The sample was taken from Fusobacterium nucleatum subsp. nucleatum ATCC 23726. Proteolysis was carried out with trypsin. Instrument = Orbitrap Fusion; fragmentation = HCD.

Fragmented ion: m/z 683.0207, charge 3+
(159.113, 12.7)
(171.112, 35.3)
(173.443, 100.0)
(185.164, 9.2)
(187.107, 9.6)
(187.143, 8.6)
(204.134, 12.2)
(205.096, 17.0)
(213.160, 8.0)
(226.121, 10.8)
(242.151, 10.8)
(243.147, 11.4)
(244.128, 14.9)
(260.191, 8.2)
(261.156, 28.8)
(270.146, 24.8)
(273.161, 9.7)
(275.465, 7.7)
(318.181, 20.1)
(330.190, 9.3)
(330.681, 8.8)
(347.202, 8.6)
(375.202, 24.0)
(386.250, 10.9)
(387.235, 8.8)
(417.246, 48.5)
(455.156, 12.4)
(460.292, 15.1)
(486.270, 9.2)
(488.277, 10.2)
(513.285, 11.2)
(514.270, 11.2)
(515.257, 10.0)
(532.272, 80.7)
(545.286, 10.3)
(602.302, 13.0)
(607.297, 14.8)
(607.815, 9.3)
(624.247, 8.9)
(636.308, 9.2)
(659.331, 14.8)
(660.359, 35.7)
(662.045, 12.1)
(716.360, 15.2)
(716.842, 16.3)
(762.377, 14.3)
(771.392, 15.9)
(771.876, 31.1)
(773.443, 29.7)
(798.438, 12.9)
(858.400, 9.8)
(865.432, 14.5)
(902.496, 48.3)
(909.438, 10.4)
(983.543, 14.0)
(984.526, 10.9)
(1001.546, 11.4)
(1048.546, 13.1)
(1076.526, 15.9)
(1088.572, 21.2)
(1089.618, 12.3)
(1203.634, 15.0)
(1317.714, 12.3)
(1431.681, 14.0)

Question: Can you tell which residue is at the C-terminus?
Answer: Lysine, i.e. K.

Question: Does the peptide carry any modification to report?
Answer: Yes, the following: deamidation on N15.

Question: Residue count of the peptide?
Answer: The peptide has 19 residues.

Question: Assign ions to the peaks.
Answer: SV-CO internal at 159.113, b2 at 171.112, SV internal at 187.107, FG internal at 205.096, LQ internal at 242.151, y2-NH3 at 244.128, y2 at 261.156, b3 at 318.181, y6++ at 330.681, b4 at 375.202, y7++ at 387.235, y4 at 417.246, a5 at 460.292, b5 at 488.277, y5 at 532.272, y12++ at 659.331, y6 at 660.359, y13++ at 716.360, y14-H2O++ at 771.392, y14-NH3++ at 771.876, y7 at 773.443, y16++ at 865.432, y8 at 902.496, y9-H2O at 983.543, y9-NH3 at 984.526, y9 at 1001.546, y11 at 1203.634, y13 at 1431.681

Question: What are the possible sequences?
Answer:
  GLFGLQNNDSVEIKN[Deamidated]GVNK (confidence 0.99)

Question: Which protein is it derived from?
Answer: Efflux transporter, RND family, MFP subunit (HMPREF0397_1743, D5REV8), residues 352 to 370.